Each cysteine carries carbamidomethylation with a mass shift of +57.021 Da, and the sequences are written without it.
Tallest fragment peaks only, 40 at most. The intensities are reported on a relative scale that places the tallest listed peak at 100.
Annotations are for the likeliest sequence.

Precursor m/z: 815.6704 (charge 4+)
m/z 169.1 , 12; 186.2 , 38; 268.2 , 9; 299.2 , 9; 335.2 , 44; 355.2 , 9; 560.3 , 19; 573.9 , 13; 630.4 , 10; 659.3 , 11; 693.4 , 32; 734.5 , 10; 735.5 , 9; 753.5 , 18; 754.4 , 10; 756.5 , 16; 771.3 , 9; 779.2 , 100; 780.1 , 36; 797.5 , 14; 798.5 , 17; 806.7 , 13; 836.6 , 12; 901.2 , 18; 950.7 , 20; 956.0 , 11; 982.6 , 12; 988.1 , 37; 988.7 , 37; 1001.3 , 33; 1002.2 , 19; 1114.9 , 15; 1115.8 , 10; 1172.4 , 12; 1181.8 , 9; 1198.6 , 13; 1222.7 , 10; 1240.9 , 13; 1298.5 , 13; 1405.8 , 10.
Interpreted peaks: {"b3": 299.2, "y2": 335.2, "b11++": 573.9, "b12++": 630.4, "y14++": 779.2, "y15++": 836.6, "b17++ or y16++": 901.2, "y17++": 950.7, "y27+++": 988.1, "y18++": 1001.3, "y20++": 1114.9, "y21++": 1172.4, "y22++": 1240.9, "y23++ or b25++": 1298.5, "b27++": 1405.8}
Best candidate: LGKPAVVDHDNITVEDPNRVGLNAATLDCR
Estimated confidence: 99%
Mods: only the fixed ones; Elemental formula: C137H227N43O47S; Precursor error: +3.4 ppm; Intensity explained: 47%; Bonds covered: 11 of 29; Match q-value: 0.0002; Neutral mass: 3258.652 Da

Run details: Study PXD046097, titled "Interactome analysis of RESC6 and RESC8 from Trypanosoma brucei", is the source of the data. Sample origin: Trypanosoma brucei. Experimental condition: strain: procyclic form 29-13; material: mitochondrial extract; extract: streptavidin pulldown of biotinylated proteins; genotype: RESC8-TurboID, RESC14 RNAi. enzyme=trypsin. The mass spectrometer used was Orbitrap Fusion Lumos, with HCD as the fragmentation method. Expect fragment mass errors of up to 0.5 m/z.